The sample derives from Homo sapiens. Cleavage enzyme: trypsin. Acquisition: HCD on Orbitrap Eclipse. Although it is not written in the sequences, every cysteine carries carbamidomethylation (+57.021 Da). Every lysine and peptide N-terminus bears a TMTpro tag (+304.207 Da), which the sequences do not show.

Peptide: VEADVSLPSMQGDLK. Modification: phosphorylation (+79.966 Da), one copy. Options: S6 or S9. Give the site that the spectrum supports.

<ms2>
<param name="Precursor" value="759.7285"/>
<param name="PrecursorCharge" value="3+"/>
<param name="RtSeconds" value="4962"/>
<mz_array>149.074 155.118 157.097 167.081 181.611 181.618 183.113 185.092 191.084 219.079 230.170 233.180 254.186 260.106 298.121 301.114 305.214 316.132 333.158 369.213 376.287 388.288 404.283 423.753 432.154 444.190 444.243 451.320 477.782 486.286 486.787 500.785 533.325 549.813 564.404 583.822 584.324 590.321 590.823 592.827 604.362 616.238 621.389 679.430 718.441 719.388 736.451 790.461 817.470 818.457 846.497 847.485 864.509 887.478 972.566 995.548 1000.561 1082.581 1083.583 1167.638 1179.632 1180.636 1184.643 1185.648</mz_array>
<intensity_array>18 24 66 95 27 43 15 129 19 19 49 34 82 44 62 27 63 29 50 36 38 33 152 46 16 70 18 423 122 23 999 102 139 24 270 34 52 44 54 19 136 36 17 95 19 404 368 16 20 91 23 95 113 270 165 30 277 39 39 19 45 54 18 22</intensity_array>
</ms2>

Take y8^2 at 590.321, y7 at 1082.581 and y8 at 1179.632: this evidence fits S6 and not S9. Modified at S6: VEADVS[+79.9663]LPSMQGDLK.

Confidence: 99%
Assignments: 451.320: y1; 719.388: b4; 736.451: y4; 1000.561: b7-H3PO4; 564.404: y2; 887.478: b6-H3PO4; 404.283: b1; 533.325: b2; 604.362: b3; 185.092: internal PS; 864.509: y5; 167.081: internal PS-H2O; 679.430: y3; 847.485: y5-NH3; 818.457: b5; 444.190: internal PSMQ; 157.097: internal PS-CO; 305.214: intact tag; 298.121: internal PSM-H2O; 590.823: y8^2 isotope; 1180.636: y8 isotope; 423.753: y5-H2O^2; 1179.632: y8; 260.106: internal MQ; 590.321: y8^2; 1083.583: y7 isotope; 1082.581: y7; 376.287: a1; 616.238: internal PSMQGD; 995.548: y6; 316.132: internal PSM; 301.114: internal QGD; 846.497: y5-H2O; 1185.648: b9-H3PO4 isotope; 718.441: y4-H2O; 219.079: internal SM; 191.084: internal SM-CO; 1184.643: b9-H3PO4; 790.461: a5; 432.154: internal MQGD